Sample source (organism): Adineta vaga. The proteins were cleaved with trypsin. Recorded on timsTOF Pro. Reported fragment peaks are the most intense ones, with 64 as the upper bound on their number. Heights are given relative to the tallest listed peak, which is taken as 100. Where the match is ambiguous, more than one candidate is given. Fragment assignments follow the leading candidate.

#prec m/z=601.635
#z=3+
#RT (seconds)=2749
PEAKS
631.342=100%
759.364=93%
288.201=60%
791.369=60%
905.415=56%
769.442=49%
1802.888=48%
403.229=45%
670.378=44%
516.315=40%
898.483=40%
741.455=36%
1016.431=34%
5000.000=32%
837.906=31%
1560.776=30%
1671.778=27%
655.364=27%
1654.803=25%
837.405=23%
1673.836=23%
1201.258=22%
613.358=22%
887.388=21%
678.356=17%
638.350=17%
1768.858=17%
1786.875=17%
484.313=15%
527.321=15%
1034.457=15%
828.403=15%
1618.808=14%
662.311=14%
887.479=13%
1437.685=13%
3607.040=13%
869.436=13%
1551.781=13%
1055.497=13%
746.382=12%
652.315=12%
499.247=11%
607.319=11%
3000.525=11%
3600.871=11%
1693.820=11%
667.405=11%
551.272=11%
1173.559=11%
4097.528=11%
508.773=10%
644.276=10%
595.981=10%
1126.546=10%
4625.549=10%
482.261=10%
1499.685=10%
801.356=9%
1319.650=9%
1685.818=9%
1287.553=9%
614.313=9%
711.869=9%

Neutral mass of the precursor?
1801.883 Da; that is (m/z − 1.00728) times 3.

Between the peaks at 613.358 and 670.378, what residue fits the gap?
gap=57.020; residue=glycine (G); residue mass=57.021

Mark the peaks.
288.20,y2 +IR
403.23,y3 +D
516.32,y4 +I
631.34,y5 +D
791.37,y6 +C(cam)
905.42,y7 +N
1034.46,y8 +E
1560.78,y13
484.31,b4
613.36,b5 +E
670.38,b6 +G
769.44,b7 +V
898.48,b8 +E
614.31,y5-NH3
887.39,y7-H2O
1016.43,y8-H2O
1671.78,y14-H2O
741.46,a7
1802.89,precursor

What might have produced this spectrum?
LEKLEGVENC(cam)DIDIR
Conf.: confident

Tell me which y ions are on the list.
y2, y3, y4, y5, y6, y7, y8 and y13.

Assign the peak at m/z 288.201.
m/z: 288.201 | Ion: y2 | Description: the last 2 residues (IR), charge 1+